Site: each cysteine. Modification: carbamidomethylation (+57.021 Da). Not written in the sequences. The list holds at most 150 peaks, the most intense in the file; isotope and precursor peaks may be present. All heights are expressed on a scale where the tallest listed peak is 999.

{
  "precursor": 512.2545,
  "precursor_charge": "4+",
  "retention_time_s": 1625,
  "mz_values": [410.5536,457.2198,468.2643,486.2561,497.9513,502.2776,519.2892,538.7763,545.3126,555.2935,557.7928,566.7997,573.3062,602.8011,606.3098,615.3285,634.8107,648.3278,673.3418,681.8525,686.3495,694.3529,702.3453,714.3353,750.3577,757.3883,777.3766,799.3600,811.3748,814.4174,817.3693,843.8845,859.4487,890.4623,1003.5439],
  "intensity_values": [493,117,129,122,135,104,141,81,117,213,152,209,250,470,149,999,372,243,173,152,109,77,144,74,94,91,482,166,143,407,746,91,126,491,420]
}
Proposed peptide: ERLSSEDPELLEEERSK, highly likely
Molecular formula: C84H140N24O35; Calculated monoisotopic mass: 2044.9913 Da; Precursor mass error: -1.2 ppm; Matched intensity: 65%; Bond coverage: 9 of 16; Order taken from the database: E1-S5, E14-K17
Peaks accounted for: 410.5536: y10+++; 468.2643: b4-H2O+; 502.2776: y8++; 519.2892: y4+; 555.2935: b5-H2O+; 557.7928: y9-H2O++; 566.7997: y9++; 573.3062: b5+; 606.3098: y10-H2O++; 615.3285: y10++; 648.3278: y5+; 702.3453: b6+; 777.3766: y6+; 799.3600: b7-H2O+; 817.3693: b7+; 890.4623: y7+; 1003.5439: y8+

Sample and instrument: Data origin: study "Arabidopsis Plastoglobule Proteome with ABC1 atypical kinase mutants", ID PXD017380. Source organism: Arabidopsis thaliana. Sample details: strain: Col-0; time: 2.5 weeks growth; medium: soil, 16 hour photoperiod. Protease used: trypsin. The instrument was Q Exactive.